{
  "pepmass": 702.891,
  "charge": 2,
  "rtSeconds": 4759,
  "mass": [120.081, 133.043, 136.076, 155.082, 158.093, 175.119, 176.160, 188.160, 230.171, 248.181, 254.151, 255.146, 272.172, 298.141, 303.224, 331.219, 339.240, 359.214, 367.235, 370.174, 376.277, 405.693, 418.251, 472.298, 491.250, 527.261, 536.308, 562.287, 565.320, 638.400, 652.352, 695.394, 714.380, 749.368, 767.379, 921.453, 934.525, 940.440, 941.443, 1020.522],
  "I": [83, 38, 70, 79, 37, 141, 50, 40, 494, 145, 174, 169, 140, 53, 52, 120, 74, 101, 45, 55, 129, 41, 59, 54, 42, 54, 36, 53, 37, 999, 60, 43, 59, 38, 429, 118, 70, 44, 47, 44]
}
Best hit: [TMT6plex]-TSFSDPGVIPR, probability 0.70; [TMT6plex]-TSFSDPGVLPR, probability 0.25
Leucine and isoleucine cannot be told apart here.
Neutral mass: 1403.767 Da
Fragment ions, taking the likeliest candidate: 638.40 y6; 230.17 intact tag; 767.38 b5; 254.15 internal PGV; 255.15 y2-NH3; 175.12 y1; 272.17 y2; 331.22 b1; 921.45 b7; 120.08 imm. F; 155.08 internal PG; 652.35 b4; 418.25 b2; 303.22 a1; 367.24 internal PGVI; 1020.52 b8; 749.37 b5-H2O; 158.09 y1-NH3; 565.32 b3

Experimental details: Sample origin: Mus musculus. Recorded for this sample: material: spinal cord, Triton X-100 insoluble fraction; extract: 0.5% Triton X-100 insoluble fraction. Digestion enzyme: trypsin. Which instrument? Orbitrap Fusion Lumos.